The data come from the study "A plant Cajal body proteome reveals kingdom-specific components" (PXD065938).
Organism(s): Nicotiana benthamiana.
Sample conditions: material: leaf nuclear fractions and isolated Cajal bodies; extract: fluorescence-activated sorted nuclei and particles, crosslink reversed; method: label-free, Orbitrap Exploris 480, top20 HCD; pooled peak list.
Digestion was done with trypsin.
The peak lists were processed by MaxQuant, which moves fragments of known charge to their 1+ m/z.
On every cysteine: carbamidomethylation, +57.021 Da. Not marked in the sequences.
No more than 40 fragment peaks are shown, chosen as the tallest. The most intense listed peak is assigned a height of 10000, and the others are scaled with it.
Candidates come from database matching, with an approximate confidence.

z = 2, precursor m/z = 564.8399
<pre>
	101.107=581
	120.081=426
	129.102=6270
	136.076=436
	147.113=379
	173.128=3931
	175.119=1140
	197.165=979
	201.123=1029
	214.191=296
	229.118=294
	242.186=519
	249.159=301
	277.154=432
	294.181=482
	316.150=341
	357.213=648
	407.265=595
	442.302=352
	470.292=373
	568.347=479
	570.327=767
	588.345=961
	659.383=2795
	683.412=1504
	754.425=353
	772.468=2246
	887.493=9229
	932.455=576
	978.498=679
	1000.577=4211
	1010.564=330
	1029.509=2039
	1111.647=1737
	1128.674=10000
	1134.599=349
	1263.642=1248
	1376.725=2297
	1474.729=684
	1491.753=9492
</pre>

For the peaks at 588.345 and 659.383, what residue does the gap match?
The residue mass of alanine (A) is 71.037, which matches the gap of 71.038.

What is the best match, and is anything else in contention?
KIDIANSVLR (99%)

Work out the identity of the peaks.
101.107 a1, 175.119 y1, 214.191 a2, 242.186 b2, 357.213 b3, 442.302 a4, 470.292 b4, 588.345 y5, 659.383 y6, 772.468 y7, 887.493 y8, 1000.577 y9, 1128.674 parent